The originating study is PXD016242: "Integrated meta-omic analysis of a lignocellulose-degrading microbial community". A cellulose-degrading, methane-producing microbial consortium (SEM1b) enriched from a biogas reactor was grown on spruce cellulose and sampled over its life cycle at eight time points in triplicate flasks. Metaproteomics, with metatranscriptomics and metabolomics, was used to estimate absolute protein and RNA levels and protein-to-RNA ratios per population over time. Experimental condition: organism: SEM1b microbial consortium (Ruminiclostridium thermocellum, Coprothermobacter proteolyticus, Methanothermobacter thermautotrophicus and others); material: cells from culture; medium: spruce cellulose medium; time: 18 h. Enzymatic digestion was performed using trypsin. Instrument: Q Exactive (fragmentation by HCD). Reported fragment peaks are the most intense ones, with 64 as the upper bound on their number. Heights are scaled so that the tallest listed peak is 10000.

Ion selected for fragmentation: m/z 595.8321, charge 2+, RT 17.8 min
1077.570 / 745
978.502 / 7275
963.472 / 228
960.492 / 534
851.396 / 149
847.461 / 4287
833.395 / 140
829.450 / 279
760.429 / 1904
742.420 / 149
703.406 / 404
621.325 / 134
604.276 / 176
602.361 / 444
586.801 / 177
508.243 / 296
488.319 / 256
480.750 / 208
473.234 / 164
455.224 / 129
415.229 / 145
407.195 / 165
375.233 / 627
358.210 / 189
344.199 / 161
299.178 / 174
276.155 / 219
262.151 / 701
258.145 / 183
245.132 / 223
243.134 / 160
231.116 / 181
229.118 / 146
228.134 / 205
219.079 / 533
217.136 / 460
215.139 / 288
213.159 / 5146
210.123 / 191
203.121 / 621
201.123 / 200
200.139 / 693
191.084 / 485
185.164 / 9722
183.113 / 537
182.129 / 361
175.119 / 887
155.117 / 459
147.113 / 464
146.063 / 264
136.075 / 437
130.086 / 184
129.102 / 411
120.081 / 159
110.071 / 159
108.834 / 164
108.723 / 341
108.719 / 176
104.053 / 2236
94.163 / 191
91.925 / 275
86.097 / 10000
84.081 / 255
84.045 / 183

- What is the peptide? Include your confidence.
  IVMSGTNIISR (confidence 99%)

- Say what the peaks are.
  y1+ +R = 175.119, y2+ +S = 262.151, y3+ +I = 375.233, y4+ +I = 488.319, y5+ +N = 602.361, y6+ +T = 703.406, y7+ +G = 760.429, y8+ +S = 847.461, y9+ +M = 978.502, y10+ +V = 1077.570, b2+ +IV = 213.159, b3+ +M = 344.199, y3-NH3+ = 358.210, y7-H2O+ = 742.420, y8-H2O+ = 829.450, y8-H2O++ = 415.229, y9-H2O+ = 960.492, y9-H2O++ = 480.750, a2+ = 185.164, internal-IS-H2O = 183.113, internal-MS-CO = 191.084, internal-NI-CO = 200.139, internal-IS = 201.123, internal-VM-CO = 203.121, internal-MS = 219.079, internal-NI = 228.134, internal-VM = 231.116, immonium L/I = 86.097, immonium M = 104.053

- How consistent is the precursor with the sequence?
  The theoretical value, m/z 595.8317, yields a relative error of +0.6 ppm.

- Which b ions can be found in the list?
  b2 and b3.

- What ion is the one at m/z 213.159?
  What appears at m/z 213.159 is b2+, namely the first 2 residues (IV), charge 1+.

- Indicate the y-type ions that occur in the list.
  y1, y2, y3, y4, y5, y6, y7, y8, y9 and y10.